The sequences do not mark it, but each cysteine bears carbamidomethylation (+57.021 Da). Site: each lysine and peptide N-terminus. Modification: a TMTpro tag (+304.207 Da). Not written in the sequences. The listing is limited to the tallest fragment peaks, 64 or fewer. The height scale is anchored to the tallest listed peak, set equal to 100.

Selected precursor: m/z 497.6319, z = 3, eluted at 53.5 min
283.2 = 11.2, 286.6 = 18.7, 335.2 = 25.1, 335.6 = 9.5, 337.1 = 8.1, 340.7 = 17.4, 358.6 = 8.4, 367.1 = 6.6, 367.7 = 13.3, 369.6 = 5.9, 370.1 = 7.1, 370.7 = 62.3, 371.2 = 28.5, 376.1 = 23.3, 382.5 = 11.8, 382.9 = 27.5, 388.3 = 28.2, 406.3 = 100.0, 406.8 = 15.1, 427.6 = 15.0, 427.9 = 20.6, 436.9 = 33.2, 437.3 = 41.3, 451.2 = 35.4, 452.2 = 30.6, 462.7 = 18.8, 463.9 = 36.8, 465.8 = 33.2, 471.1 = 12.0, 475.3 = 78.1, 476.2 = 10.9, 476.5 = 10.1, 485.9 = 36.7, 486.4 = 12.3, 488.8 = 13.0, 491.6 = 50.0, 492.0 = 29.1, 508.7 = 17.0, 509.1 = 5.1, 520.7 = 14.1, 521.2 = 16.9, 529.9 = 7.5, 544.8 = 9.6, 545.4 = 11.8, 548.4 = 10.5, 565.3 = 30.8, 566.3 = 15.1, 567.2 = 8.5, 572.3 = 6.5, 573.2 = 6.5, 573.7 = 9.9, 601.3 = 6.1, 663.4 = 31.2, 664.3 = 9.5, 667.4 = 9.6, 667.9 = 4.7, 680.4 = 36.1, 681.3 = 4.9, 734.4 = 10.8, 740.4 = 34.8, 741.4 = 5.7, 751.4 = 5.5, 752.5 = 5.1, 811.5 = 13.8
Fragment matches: 451.2 (y1 +K), 565.3 (y2 +N), 283.2 (y2²⁺), 680.4 (y3 +D), 340.7 (y3²⁺), 751.4 (y4 +A), 376.1 (y4²⁺), 475.3 (b2 +GL), 572.3 (b3 +P), 335.2 (b4²⁺ +P), 740.4 (b5 +A), 370.7 (b5²⁺), 811.5 (b6 +A), 406.3 (b6²⁺), 463.9 (b7²⁺ +D), 521.2 (b8²⁺ +N), 734.4 (y4-NH3), 491.6 (prec-H2O³⁺), 476.2 (b2 isotope), 566.3 (y2 isotope), 681.3 (y3 isotope), 741.4 (b5 isotope)
Proposed peptide: GLPPAADNK
Chance of being right: 0.99
Modified residues: only the fixed ones
Explained intensity: 49%
Bond coverage: 7 of 8

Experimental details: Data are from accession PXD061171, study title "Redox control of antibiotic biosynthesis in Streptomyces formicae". Organism(s): Streptomyces formicae. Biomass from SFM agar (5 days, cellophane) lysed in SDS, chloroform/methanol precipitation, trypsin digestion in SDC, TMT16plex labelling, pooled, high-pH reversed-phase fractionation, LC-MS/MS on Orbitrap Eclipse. The protein sample was treated with trypsin for digestion. Peptides were fragmented with CID and the spectra were recorded on Orbitrap Eclipse. Fragment m/z values are accurate only to about 0.5.